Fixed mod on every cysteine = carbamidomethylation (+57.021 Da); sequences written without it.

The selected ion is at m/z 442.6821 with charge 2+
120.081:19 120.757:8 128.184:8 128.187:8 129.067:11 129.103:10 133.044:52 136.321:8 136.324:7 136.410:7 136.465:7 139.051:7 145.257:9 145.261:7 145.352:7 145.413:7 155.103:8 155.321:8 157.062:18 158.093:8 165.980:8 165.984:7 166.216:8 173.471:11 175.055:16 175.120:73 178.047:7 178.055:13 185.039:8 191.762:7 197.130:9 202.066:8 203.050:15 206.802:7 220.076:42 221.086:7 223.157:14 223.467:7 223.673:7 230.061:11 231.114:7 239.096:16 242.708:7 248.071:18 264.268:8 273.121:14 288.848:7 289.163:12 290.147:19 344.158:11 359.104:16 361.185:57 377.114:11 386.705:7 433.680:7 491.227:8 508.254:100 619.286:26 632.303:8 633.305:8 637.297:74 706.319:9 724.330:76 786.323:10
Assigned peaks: 175.120 (y1 +R); 290.147 (y2 +D); 361.185 (y3 +A); 508.254 (y4 +F); 637.297 (y5 +E); 724.330 (y6 +S); 248.071 (b2 +CS); 377.114 (b3 +E); 158.093 (y1-NH3); 273.121 (y2-NH3); 344.158 (y3-NH3); 491.227 (y4-NH3); 619.286 (y5-H2O); 706.319 (y6-H2O); 230.061 (b2-H2O); 359.104 (b3-H2O); 133.044 (a1); 220.076 (a2); 433.680 (precursor-H2O²⁺); 120.081 (immonium F)
Proposed peptide: CSEFADR
Probability: 99%
Not ruled out: none in contention
Calculated mass: 883.3494 Da
Intensity explained: 63%
Bonds covered: 6 of 6
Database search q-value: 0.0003
Protein's organism: Kuenenia stuttgartiensis
Measured neutral mass: 883.350 Da

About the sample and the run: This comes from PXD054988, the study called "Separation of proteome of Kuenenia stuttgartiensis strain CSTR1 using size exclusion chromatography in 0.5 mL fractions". Source species: Candidatus Kuenenia stuttgartensis. Recorded for this sample: run type: fraction series; strain: CSTR1; material: cell extract; extract: size exclusion fraction F3 (0.5 mL); fraction: F3. Cleaved with trypsin. Acquisition details: instrument Orbitrap Fusion, fragmentation HCD.